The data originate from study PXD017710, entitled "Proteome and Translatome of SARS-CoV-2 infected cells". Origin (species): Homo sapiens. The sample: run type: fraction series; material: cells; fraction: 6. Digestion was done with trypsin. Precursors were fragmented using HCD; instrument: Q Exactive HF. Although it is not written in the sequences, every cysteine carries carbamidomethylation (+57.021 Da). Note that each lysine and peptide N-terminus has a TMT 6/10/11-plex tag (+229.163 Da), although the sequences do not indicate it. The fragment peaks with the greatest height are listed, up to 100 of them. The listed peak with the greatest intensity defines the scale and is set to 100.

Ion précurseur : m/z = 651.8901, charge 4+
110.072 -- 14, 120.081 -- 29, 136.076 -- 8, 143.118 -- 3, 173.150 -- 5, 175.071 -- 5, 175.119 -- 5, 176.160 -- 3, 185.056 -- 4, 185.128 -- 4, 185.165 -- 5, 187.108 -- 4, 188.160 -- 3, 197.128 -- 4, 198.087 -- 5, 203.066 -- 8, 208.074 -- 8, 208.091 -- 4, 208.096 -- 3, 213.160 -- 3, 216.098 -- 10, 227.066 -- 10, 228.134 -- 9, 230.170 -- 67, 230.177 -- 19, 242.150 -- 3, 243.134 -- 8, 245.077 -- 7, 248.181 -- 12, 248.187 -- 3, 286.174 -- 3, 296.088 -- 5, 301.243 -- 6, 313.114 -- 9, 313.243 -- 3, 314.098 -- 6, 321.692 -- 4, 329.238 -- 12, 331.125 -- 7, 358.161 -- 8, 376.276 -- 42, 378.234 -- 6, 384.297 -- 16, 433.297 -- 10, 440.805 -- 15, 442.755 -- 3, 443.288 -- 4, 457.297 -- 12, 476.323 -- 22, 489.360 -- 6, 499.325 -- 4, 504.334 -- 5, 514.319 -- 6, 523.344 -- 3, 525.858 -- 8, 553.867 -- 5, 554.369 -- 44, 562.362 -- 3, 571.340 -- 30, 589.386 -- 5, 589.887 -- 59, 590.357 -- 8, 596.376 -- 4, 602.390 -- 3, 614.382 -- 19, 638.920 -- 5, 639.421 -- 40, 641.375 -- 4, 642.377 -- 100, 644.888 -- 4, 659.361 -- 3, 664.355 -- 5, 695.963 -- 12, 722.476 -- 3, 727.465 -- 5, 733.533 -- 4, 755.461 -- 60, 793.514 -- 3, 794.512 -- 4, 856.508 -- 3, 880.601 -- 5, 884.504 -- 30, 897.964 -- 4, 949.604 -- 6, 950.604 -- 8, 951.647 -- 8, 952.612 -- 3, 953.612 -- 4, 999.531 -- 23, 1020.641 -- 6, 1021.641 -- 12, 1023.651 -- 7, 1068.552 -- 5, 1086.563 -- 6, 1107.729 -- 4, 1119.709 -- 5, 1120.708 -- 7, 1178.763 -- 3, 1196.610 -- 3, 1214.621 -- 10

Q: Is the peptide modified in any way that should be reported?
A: Negative.

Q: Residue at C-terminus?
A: Lysine (K)

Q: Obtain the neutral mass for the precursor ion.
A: Subtract 1.00728 from the m/z and multiply the result by 4: 2603.531 Da.

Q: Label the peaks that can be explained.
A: {"120.081": "imm F", "175.071": "internal DS-28", "185.056": "internal DS-18", "185.128": "internal AL", "185.165": "internal LV-28", "198.087": "internal SQ-18", "203.066": "internal DS", "213.160": "internal LV", "216.098": "internal SQ", "227.066": "internal ED-18", "228.134": "internal VAG", "230.170": "whole tag", "242.150": "internal QL", "243.134": "internal LE", "245.077": "internal ED", "301.243": "a1", "313.114": "internal DSQ-18", "329.238": "b1", "331.125": "internal DSQ", "358.161": "internal LED", "376.276": "y1", "440.805": "y3^2", "457.297": "b2", "476.323": "y4^2", "514.319": "b3", "525.858": "y5^2", "554.369": "y6^2", "571.340": "b4", "589.887": "y7^2", "614.382": "a5", "639.421": "y8^2", "642.377": "b5", "695.963": "y9^2", "727.465": "a6", "733.533": "y2", "755.461": "b6", "856.508": "a7", "880.601": "y3", "884.504": "b7", "951.647": "y4", "999.531": "b8", "1068.552": "b9-18", "1086.563": "b9", "1107.729": "y6", "1178.763": "y7", "1196.610": "b10-18", "1214.621": "b10"}

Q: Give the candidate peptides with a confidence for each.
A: VQGGALEDSQLVAGVAFKK (99%)